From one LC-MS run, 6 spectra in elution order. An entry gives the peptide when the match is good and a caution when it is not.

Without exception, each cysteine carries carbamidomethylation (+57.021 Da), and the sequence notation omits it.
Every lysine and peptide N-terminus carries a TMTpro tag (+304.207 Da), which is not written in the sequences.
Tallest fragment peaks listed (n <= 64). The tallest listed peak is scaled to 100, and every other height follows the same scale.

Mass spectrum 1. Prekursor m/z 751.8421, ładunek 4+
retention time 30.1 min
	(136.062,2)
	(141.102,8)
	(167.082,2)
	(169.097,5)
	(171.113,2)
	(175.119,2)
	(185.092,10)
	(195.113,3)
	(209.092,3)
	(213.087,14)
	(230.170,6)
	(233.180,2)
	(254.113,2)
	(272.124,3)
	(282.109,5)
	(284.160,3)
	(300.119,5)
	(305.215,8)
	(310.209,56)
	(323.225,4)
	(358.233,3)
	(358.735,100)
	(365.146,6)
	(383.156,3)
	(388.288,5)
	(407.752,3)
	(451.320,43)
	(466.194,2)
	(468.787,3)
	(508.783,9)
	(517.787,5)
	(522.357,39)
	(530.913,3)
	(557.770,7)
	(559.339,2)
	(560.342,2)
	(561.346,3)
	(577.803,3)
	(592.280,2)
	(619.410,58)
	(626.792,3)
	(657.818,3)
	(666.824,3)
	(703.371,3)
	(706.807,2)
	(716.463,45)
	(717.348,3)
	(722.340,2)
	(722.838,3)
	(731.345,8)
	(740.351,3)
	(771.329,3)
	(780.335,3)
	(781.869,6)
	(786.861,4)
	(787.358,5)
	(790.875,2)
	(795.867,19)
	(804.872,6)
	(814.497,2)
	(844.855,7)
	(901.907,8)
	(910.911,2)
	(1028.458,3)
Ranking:
  RRQS[Phospho]SDS[Phospho]CSEEPDSTTPPAK selected as M+1: very low
  RRQS[Phospho]SDSCSEEPDS[Phospho]TTPPAK selected as M+1: very low
  RRQS[Phospho]SDSCSEEPDSTT[Phospho]PPAK selected as M+1: very low
  RRQS[Phospho]SDSCSEEPDST[Phospho]TPPAK selected as M+1: very low
The peaks do not settle the modification site.
Ion assignments for the leading candidate: 451.320 [y1]; 522.357 [y2]; 619.410 [y3]; 310.209 [y3(2+)]; 716.463 [y4]; 358.735 [y4(2+)]; 557.770 [b6(2+)]; 814.497 [b4-H3PO4]; 407.752 [b4-H3PO4(2+)]; 508.783 [b6-H3PO4(2+)]; 592.280 [b7-H3PO4(2+)]; 780.335 [b10-H3PO4(2+)]; 844.855 [b11-H3PO4(2+)]; 141.102 [internal PA-CO]; 169.097 [internal PA]; 185.092 [internal PD-CO]; 195.113 [internal PP]; 213.087 [internal PD]; 282.109 [internal PDS-H2O]; 300.119 [internal PDS]; 305.215 [intact tag]

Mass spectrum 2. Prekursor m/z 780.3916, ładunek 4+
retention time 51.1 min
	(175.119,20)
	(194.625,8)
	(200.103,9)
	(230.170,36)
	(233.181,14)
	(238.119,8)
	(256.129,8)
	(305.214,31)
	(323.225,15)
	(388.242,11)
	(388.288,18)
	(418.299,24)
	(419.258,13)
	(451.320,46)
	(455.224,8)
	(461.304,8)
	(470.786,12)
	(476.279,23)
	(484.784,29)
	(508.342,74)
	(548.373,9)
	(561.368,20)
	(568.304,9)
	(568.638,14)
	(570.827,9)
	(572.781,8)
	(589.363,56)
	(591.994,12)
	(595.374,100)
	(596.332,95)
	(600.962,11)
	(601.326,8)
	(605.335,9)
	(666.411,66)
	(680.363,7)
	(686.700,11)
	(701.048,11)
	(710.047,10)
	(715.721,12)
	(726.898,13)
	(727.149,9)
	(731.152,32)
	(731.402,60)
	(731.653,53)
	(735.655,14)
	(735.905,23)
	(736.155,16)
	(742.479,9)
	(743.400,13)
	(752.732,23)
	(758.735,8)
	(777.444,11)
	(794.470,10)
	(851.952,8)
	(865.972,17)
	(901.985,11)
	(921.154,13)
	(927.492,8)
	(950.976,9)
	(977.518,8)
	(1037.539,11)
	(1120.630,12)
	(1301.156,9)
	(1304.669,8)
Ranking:
  NGLPGS[Phospho]RPGS[Phospho]PEREVPASAQASGK selected as M+1: high
Ion assignments: 451.320 [y1]; 508.342 [y2]; 595.374 [y3]; 666.411 [y4]; 794.470 [y5]; 1120.630 [y9]; 865.972 [y14(2+)]; 419.258 [b1]; 476.279 [b2]; 589.363 [b3]; 777.444 [y5-NH3]; 977.518 [y17-H3PO4(2+)]; 1301.156 [y23-H3PO4(2+)]; 484.784 [b7-H3PO4(2+)]; 561.368 [a3]; 238.119 [internal PAS-H2O]; 256.129 [internal PAS]; 455.224 [internal PASAQ]; 305.214 [intact tag]

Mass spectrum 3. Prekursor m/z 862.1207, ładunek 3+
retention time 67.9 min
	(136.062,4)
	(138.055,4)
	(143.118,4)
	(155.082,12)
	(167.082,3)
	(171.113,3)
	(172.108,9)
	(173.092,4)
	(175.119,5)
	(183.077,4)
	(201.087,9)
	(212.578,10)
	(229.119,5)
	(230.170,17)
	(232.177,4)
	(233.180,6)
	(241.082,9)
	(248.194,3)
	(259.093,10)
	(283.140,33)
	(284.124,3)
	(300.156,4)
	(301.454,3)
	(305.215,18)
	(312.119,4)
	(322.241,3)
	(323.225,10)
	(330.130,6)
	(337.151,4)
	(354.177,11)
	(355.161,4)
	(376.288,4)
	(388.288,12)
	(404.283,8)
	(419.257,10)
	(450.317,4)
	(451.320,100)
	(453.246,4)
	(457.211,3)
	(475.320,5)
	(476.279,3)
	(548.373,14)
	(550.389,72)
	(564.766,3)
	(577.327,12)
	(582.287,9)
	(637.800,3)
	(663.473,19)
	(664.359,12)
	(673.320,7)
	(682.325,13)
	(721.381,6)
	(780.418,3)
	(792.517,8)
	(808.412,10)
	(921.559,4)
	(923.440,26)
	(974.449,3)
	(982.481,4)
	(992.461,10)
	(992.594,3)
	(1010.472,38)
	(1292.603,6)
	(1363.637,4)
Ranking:
  NGTSGSDSPGQAVEAEEIVK selected as M+1: very high
Ion assignments: 451.320 [y1]; 550.389 [y2]; 663.473 [y3]; 792.517 [y4]; 921.559 [y5]; 992.594 [y6]; 419.257 [b1]; 476.279 [b2]; 577.327 [b3]; 664.359 [b4]; 721.381 [b5]; 808.412 [b6]; 923.440 [b7]; 1010.472 [b8]; 1292.603 [b11]; 1363.637 [b12]; 992.461 [b8-H2O]; 780.418 [a6]; 982.481 [a8]; 143.118 [internal AV-CO]; 155.082 [internal PG]; 171.113 [internal AV]; 173.092 [internal EA-CO]; 183.077 [internal EA-H2O]; 201.087 [internal EA]; 229.119 [internal VE]; 241.082 [internal EE-H2O]; 259.093 [internal EE]; 283.140 [internal PGQ]; 300.156 [internal AVE]; 312.119 [internal EAE-H2O]; 330.130 [internal EAE]; 354.177 [internal PGQA]; 453.246 [internal PGQAV]; 582.287 [internal PGQAVE]; 305.215 [intact tag]

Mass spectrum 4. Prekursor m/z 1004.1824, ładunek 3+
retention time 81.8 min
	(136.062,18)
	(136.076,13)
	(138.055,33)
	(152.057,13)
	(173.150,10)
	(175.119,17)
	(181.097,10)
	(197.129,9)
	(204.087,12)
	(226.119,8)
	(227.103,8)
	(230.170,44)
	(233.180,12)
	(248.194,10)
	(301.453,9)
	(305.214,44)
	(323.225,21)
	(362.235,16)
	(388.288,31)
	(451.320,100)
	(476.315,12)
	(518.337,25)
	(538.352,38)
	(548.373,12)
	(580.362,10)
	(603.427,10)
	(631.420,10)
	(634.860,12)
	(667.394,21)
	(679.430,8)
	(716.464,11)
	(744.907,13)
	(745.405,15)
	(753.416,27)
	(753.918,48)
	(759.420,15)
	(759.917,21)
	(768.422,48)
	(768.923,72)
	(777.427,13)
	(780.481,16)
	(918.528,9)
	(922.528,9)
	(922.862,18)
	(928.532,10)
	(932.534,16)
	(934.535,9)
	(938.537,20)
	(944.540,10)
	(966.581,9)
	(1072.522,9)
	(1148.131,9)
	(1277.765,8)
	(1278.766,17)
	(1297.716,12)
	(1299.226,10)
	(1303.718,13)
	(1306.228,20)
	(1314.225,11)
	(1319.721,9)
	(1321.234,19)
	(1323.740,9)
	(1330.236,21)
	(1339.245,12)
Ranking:
  GRLPNNS[Phospho]SRPST[Phospho]PTISVLESK selected as M+2: very low
  GRLPNNSS[Phospho]RPST[Phospho]PTISVLESK selected as M+2: very low
  GRLPNNS[Phospho]SRPSTPT[Phospho]ISVLESK selected as M+2: very low
  GRLPNNS[Phospho]SRPS[Phospho]TPTISVLESK selected as M+2: very low
The peaks do not settle the modification site.
Ion assignments for the leading candidate: 451.320 [y1]; 538.352 [y2]; 667.394 [y3]; 780.481 [y4]; 966.581 [y6]; 1277.765 [y9]; 362.235 [b1]; 518.337 [b2]; 631.420 [b3]; 634.860 [b9-H3PO4(2+)]; 603.427 [a3]; 305.214 [intact tag]; 1278.766 [y9 iso1]

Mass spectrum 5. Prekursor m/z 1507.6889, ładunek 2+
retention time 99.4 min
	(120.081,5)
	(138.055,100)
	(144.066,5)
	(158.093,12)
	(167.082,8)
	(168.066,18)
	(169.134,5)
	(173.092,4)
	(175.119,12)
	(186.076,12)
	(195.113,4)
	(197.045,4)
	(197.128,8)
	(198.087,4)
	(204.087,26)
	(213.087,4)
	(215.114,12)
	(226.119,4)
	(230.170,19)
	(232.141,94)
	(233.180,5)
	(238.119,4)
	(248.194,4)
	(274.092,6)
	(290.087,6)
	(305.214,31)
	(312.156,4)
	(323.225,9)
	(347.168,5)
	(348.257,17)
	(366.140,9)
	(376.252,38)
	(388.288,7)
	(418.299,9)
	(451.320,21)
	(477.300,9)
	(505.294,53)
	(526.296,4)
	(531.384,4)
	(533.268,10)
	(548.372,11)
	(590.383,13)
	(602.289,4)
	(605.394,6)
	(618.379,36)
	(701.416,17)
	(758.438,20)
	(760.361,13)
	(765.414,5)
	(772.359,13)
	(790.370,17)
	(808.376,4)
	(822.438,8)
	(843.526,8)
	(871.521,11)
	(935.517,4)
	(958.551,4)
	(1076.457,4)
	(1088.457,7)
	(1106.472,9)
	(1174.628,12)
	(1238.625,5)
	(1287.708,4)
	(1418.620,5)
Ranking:
  AELM[Oxidation]GISTDIFPVDNSDTSS[Phospho]SVDGR selected as M+1: moderate
  AELM[Oxidation]GISTDIFPVDNSDTS[Phospho]SSVDGR selected as M+1: very low
The peaks do not settle the modification site.
Ion assignments for the leading candidate: 175.119 [y1]; 232.141 [y2]; 347.168 [y3]; 533.268 [y5]; 376.252 [b1]; 505.294 [b2]; 618.379 [b3]; 765.414 [b4]; 822.438 [b5]; 935.517 [b6]; 1238.625 [b9]; 158.093 [y1-NH3]; 215.114 [y2-NH3]; 602.289 [y6-H3PO4]; 790.370 [y8-H3PO4]; 1106.472 [y11-H3PO4]; 701.416 [b4-CH4SO]; 758.438 [b5-CH4SO]; 871.521 [b6-CH4SO]; 958.551 [b7-CH4SO]; 1174.628 [b9-CH4SO]; 1287.708 [b10-CH4SO]; 348.257 [a1]; 477.300 [a2]; 590.383 [a3]; 169.134 [internal PV-CO]; 197.128 [internal PV]; 312.156 [internal PVD]; 120.081 [imm. F]; 305.214 [intact tag]

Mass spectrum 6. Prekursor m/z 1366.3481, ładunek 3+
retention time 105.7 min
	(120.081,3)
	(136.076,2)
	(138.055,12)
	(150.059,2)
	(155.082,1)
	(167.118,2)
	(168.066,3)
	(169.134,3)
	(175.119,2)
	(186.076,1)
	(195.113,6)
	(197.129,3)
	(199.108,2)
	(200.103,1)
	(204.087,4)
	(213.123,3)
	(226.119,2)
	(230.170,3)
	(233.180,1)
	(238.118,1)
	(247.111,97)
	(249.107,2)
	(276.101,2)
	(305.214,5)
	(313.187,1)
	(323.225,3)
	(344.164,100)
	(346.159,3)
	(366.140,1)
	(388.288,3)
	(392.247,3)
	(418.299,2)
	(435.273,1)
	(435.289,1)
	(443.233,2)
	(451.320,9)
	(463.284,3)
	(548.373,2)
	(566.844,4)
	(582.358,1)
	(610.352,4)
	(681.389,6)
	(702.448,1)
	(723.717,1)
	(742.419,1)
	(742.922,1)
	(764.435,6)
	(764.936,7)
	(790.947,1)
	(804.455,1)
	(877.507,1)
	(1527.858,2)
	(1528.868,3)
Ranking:
  SAFAPVVRPQTS[Phospho]PPPTCTSTNGNSLQAISGMIVPPM selected as M+2: moderate
  SAFAPVVRPQT[Phospho]SPPPTCTSTNGNSLQAISGMIVPPM selected as M+2: very low
The peaks do not settle the modification site.
Ion assignments for the leading candidate: 150.059 [y1]; 247.111 [y2]; 344.164 [y3]; 443.233 [y4]; 392.247 [b1]; 463.284 [b2]; 610.352 [b3]; 681.389 [b4]; 877.507 [b6]; 566.844 [b8(2+)]; 1527.858 [b12-H3PO4]; 764.435 [b12-H3PO4(2+)]; 435.289 [a2]; 582.358 [a3]; 167.118 [internal PP-CO]; 169.134 [internal PV-CO]; 195.113 [internal PP]; 197.129 [internal PV]; 199.108 [internal PT]; 200.103 [internal QA]; 226.119 [internal PQ]; 276.101 [internal SGM]; 313.187 [internal LQA]; 120.081 [imm. F]; 305.214 [intact tag]; 764.936 [b12-H3PO4(2+) iso1]; 1528.868 [b12-H3PO4 iso1]

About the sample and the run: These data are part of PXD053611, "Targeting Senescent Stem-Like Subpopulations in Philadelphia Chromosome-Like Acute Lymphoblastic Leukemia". The sample was taken from Mus musculus. Cells were lysed, digested, desalted and labelled with TMT16, then pooled. The pool was separated by high-pH HPLC into 40 fractions concatenated to 20. Phosphopeptides were enriched with TiO2 and analysed on a Q Exactive HF. Conditions of this sample: run type: fraction series; material: leukemia cells from xenograft; health: CRLF2-rearranged Ph-like B-cell acute lymphoblastic leukemia; treatment: ruxolitinib in vivo; extract: TiO2 phosphopeptide enrichment; mixed channels: ruxolitinib 0, 3, 7, 28, 56 days in two xenograft models; fraction: 19. The proteins were cleaved with trypsin. Instrument: Q Exactive HF (fragmentation by HCD).